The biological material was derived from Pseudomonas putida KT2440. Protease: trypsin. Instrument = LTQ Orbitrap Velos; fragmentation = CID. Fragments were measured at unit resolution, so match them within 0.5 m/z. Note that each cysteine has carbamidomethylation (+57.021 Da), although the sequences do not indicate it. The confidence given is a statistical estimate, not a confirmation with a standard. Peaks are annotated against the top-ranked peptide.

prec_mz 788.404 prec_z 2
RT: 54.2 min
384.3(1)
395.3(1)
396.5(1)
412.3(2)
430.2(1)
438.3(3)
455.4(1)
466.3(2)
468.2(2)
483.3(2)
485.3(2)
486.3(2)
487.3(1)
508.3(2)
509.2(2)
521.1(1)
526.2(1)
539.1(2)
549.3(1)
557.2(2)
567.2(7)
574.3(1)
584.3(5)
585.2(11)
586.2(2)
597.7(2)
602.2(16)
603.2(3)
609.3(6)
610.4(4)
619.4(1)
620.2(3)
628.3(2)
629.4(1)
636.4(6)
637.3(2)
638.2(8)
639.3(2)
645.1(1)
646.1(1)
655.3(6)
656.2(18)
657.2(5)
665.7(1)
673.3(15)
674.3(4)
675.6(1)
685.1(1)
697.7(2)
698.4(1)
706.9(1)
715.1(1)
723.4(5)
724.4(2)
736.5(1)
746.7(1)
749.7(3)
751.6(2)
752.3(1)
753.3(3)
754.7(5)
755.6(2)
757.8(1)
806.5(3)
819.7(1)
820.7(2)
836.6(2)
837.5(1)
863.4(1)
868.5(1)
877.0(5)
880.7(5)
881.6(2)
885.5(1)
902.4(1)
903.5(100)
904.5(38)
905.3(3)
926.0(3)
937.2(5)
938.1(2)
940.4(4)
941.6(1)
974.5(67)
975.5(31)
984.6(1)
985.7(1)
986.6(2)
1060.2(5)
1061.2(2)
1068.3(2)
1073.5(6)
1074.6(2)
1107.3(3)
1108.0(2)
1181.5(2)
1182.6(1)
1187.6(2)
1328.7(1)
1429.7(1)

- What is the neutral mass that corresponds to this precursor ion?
  A neutral mass of 1574.793 Da follows from (m/z − 1.00728) × 2.

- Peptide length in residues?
  15 residues long.

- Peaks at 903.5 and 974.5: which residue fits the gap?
  That is a gap of 71.0, so it matches alanine (A) (residue mass 71.0).

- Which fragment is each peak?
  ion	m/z
y5	636.4
y7	806.5
y8	903.5
y9	974.5
y10	1073.5
y11	1187.6
b6	602.2
b7	673.3
b10	940.4
b11	1068.3
b12	1181.5
b6-H2O	584.3
b6-NH3	585.2
b7-H2O	655.3
b7-NH3	656.2
b8-NH3	753.3
b6-NH3 isotope	586.2
b6 isotope	603.2
y5 isotope	637.3
b7-NH3 isotope	657.2
b7 isotope	674.3
y8 isotope	904.5
b10 isotope	941.6
y9 isotope	975.5
y10 isotope	1074.6
b12 isotope	1182.6

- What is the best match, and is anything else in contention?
  GDESNVAPGLQLFTK
How sure: very high, 99%

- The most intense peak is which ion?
  The ion at m/z 903.5 is y8, corresponding to the last 8 residues (PGLQLFTK), charge 1+.

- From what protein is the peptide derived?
  ABC transporter, periplasmic binding protein (PP_1726, Q88M48), residues 191 to 205.